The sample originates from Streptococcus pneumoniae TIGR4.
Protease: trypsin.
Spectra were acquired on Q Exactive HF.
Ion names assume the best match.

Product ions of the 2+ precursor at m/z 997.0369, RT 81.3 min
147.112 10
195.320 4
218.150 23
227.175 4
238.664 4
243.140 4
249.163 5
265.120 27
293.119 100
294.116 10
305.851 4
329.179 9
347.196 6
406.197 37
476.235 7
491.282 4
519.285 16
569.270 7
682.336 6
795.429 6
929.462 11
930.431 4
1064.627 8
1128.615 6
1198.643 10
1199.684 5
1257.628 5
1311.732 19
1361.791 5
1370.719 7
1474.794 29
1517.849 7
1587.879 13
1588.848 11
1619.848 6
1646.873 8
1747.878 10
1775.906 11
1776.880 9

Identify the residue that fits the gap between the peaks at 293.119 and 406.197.
Spacing 113.078 -> leucine or isoleucine (L/I), residue mass 113.084.

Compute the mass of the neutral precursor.
(m/z − 1.00728) × 2 = 1992.059 Da.

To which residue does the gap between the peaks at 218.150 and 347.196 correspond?
Delta = 129.046; match: glutamate (E) (residue mass 129.043).

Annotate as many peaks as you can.
mz,ion
147.112,y1+
218.150,y2+
347.196,y3+
476.235,y4+
929.462,y8+
1198.643,y10+
1311.732,y11+
1474.794,y12+
1587.879,y13+
293.119,b2+
406.197,b3+
519.285,b4+
682.336,b5+
795.429,b6+
1064.627,b8+
1517.849,b12+
1646.873,b13+
1775.906,b14+
329.179,y3-H2O+
265.120,a2+
227.175,IL internal

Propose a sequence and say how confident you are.
- YEILYIIRPNIEEEAK (firm, 99%)

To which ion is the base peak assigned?
The m/z 293.119 peak is b2+, meaning the first 2 residues (YE), charge 1+.

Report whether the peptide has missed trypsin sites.
None present.